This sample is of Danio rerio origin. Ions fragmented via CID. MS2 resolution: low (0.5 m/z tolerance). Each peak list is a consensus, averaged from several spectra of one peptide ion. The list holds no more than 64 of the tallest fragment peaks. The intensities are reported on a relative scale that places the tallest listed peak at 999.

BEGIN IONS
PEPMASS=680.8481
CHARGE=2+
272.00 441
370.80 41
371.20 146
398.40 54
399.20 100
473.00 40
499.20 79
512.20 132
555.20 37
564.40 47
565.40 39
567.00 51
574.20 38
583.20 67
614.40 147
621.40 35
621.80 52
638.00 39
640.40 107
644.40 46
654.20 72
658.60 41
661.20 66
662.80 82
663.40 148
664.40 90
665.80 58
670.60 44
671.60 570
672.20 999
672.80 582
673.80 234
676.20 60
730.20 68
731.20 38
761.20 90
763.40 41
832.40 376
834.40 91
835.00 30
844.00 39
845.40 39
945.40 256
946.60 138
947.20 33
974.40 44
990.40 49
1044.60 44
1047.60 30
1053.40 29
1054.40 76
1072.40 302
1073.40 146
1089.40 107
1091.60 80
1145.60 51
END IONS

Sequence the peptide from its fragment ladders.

A precursor at m/z 680.8481 with charge 2+ means a neutral mass of 1359.682 Da.

y series from the C-terminal end, starting value H2O + H+ (19.018):
y2 272.00: +252.98 = tentatively P + R, order unknown
y3 371.20: +99.20 = V
y4 499.20: +128.00 = K/Q
y5 614.40: +115.20 = D
y6 761.20: +146.80 = perhaps F, or M(+15.99)
y7 832.40: +71.20 = A
y8 945.40: +113.00 = L/I
y9 1044.60: +99.20 = V
y10 1145.60: +101.00 = T
Last y ion to whole peptide (MH+): 215.09 = tentatively K/Q + S, or N + T, order unknown

b series, N-terminal residue first, counted from a proton (1.007):
b(n) 990.40: +989.39 = a gap, not read here
b(n) 1089.40: +99.00 = V
Final b -> MH+ less water: 253.28 = tentatively P + R, order unknown

Putting the steps together: {215.09}TVLA{146.80}D(K/Q)V{252.98}. This is not a full sequence. I and L are not distinguished.

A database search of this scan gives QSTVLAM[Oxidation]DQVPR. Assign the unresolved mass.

Gap 215.09 -> QS (215.091)
Gap 146.80 -> M[Oxidation] (147.035)
Gap 252.98 -> PR (253.154)
Calculated mass 1359.682 Da; observed 1359.682 Da.

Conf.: 99%
Peak annotations:
y2 272.00
y3 371.20
y4 499.20
y5 614.40
y6 761.20
y7 832.40
y8 945.40
y9 1044.60
y10 1145.60
b9 990.40
b10 1089.40
b4-NH3 399.20
b5-NH3 512.20
b6-NH3 583.20
b7-NH3 730.20
b8-NH3 845.40
b10-NH3 1072.40
a8 834.40
prec-H2O(2+) 672.20
prec-NH3(2+) 672.80
b7-NH3 13C 731.20
y8 13C 946.60
b10-NH3 13C 1073.40